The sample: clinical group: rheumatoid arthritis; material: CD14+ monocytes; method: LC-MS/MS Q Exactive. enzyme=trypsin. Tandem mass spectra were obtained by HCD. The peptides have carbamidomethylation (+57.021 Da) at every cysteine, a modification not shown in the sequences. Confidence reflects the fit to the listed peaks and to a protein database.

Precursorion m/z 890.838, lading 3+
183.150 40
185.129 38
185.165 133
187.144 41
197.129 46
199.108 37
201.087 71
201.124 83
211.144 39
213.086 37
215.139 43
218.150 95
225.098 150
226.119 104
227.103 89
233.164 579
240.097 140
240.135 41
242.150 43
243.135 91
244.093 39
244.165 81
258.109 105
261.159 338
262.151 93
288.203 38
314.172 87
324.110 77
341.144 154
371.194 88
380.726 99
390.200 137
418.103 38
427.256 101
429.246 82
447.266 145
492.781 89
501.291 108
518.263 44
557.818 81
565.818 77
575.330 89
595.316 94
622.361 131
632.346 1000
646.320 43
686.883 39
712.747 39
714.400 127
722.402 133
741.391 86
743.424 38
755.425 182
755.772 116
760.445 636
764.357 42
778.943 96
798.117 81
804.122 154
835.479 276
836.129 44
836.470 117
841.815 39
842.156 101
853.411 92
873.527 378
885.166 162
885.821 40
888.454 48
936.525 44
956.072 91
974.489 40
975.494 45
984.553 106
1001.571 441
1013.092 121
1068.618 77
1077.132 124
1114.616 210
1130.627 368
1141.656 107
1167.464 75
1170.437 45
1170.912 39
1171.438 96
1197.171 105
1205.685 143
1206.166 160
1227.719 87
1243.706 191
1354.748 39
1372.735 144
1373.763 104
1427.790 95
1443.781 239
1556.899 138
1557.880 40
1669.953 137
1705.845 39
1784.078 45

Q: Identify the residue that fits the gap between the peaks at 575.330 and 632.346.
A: The gap amounts to 57.016; the matching residue is glycine (G) at residue mass 57.021.

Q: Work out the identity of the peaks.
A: 632.346 y6; 760.445 y7; 233.164 a2; 1001.571 y9; 873.527 y8; 1130.627 y10; 261.159 b2; 835.479 y15 2+; 1443.781 y13; 1114.616 b9; 1243.706 y11; 885.166 precursor-NH3 3+; 804.122 y21 3+; 447.266 y4; 1372.735 y12; 1205.685 y21 2+; 240.097 int EQ-H2O; 1556.899 y14; 390.200 b3; 1669.953 y15; 722.402 y13 2+; 622.361 y11 2+; 714.400 b12 2+; 1077.132 y19 2+; 1013.092 y18 2+; 501.291 y9 2+; 984.553 y9-NH3; 1197.171 y21-NH3 2+; 258.109 int EQ; 842.156 y22 3+ iso1; 427.256 int LLAE; 380.726 y7 2+; 778.943 y14 2+; 1427.790 b12; 262.151 y2; 956.072 y17 2+; 243.135 int LE; 492.781 y9-NH3 2+; 575.330 y5; 371.194 int LEQ; 314.172 int LAE; 1227.719 b10; 557.818 b9 2+; 1068.618 y19-NH3 2+; 565.818 y10 2+; 201.087 int AE; 888.454 b7; 518.263 b4; 242.150 int QL; 215.139 int LE-CO; 646.320 b5; 1354.748 y12-H2O; 686.883 y12 2+; 841.815 y22 3+; 185.129 int LA; 743.424 y7-NH3

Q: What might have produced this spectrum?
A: FLEQQNKILLAELEQLKGQGKSR - 0.99